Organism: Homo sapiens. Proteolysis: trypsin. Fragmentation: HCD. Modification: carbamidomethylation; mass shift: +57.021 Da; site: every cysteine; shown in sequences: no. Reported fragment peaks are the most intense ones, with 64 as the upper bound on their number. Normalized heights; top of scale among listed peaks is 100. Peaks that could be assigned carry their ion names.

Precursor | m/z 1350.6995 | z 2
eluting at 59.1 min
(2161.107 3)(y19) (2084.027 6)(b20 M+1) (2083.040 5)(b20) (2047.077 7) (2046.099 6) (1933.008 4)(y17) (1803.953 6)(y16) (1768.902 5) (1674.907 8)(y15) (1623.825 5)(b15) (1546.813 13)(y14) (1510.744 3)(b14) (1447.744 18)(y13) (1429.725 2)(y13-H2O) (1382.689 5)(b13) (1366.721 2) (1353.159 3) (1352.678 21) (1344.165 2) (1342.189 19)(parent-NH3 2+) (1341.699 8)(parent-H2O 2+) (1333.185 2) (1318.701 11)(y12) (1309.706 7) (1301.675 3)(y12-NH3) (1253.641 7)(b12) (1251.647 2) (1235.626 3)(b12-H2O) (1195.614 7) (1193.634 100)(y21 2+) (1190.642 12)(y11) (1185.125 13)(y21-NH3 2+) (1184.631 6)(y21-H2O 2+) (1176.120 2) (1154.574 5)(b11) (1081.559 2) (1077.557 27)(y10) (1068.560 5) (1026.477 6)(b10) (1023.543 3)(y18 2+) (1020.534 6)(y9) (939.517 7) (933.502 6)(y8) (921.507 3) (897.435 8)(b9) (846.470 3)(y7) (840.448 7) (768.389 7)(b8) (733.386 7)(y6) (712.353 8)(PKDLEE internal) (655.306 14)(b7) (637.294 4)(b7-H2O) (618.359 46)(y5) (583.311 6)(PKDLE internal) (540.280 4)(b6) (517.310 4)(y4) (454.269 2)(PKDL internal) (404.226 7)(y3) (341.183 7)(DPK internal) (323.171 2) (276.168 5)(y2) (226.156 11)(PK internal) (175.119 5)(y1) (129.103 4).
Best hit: AGADPKDLEEKVEQLGSSLDTLQTR
Conf.: confident, 99%
Mods: none
Chemical formula: C113H190N32O44
Calculated mass: 2699.3614 Da
Precursor mass error: +8.5 ppm
Share of listed intensity explained: 83%
Backbone bonds with an ion: 20 of 24
Source protein: Cyclic nucleotide-gated channel alpha-3 (CNGA3, Q16281)
Protein positions: 619-643
Precursor neutral mass: 2699.384 Da